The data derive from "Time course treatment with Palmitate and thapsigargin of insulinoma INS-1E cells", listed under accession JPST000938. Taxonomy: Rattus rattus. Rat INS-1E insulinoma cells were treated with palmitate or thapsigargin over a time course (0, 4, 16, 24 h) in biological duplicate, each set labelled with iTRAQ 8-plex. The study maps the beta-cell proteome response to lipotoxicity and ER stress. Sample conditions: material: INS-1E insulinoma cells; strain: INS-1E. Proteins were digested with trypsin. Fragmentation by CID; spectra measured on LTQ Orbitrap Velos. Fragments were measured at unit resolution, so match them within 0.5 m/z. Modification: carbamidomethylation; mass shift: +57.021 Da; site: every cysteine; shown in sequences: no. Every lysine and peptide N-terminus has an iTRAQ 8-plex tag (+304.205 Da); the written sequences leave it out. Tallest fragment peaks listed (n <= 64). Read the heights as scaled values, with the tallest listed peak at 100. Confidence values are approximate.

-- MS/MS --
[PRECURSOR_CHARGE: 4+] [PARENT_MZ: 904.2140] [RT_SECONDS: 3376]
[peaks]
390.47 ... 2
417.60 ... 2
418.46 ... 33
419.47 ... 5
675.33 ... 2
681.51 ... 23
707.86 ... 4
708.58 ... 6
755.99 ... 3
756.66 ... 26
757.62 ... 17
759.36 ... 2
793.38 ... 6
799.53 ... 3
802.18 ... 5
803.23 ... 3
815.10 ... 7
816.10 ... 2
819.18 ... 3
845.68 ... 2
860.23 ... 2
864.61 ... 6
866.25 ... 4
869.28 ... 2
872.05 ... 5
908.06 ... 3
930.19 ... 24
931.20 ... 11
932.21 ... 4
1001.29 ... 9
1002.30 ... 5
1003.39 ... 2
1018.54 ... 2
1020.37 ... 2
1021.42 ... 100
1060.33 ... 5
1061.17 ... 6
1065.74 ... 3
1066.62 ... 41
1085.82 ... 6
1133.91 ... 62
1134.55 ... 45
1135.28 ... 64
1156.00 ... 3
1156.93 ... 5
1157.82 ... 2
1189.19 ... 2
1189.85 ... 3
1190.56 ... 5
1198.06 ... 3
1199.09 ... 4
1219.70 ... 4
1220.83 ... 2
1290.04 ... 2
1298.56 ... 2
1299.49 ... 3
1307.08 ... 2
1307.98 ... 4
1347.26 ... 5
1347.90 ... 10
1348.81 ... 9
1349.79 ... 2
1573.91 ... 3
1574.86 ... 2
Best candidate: IPEDEIW[Dioxidation]QPEPESVDVPARPITNTFLER
Est. probability: 0.90
Mods: dioxidation on W7
Precursor mass error: +0.4 ppm
Bond coverage: 11 of 27
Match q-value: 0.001
Measured neutral mass: 3612.827 Da
Peak annotations:
mz,ion
418.46,b1
419.47,b1 isotope
681.51,y18^3
707.86,y12^2
756.66,y20^3
759.36,b4
815.10,y14^2
864.61,y15^2
908.06,y16^2
1001.29,b6
1002.30,b6 isotope
1021.42,y18^2
1066.62,y27^3
1085.82,y19^2
1133.91,y20^2
1198.06,y21^2
1219.70,b7
1220.83,b7 isotope
1347.90,b8
1348.81,b8 isotope
1573.91,b10
1574.86,b10 isotope